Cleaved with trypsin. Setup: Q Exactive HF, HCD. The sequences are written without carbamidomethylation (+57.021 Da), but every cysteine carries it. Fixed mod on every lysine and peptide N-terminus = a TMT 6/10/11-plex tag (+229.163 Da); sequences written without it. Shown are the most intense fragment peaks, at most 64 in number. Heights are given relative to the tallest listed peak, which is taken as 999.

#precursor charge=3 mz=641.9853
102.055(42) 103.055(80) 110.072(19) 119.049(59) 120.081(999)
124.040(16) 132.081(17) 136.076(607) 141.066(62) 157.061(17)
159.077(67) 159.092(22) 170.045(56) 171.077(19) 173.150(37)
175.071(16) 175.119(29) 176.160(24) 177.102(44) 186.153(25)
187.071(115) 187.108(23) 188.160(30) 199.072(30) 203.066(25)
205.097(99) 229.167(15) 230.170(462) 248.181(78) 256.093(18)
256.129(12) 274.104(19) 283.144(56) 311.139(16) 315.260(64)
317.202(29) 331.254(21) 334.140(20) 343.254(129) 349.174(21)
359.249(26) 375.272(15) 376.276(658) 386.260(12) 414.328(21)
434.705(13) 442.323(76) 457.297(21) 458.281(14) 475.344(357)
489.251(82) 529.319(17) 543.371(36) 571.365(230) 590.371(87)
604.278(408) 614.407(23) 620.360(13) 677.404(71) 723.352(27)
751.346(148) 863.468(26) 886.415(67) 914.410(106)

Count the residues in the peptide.
Number of residues: 13.

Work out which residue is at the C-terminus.
Lysine, K.

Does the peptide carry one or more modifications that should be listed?
No, there is none to report.

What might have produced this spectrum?
1. SGDDFYFGESDVK | near certain, 99%

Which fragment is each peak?
- y1, 376.276
- y2, 475.344
- y3, 590.371
- y4, 677.404
- y6, 863.468
- b1, 317.202
- b3, 489.251
- b4, 604.278
- b5, 751.346
- b6, 914.410
- y1-17, 359.249
- a5, 723.352
- a6, 886.415
- internal GE-28, 159.077
- internal SD-28, 175.071
- internal FG-28, 177.102
- internal GE, 187.071
- internal SD, 203.066
- internal FG, 205.097
- internal GES-18, 256.093
- internal GES, 274.104
- internal FY-28, 283.144
- internal FY, 311.139
- internal FGE, 334.140
- immonium E, 102.055
- immonium F, 120.081
- immonium Y, 136.076
- whole tag, 230.170

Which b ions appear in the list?
b1, b3, b4, b5 and b6.

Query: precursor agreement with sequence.
With a calculated m/z of 641.9841, the error comes to +1.9 ppm.

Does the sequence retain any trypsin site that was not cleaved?
No, none.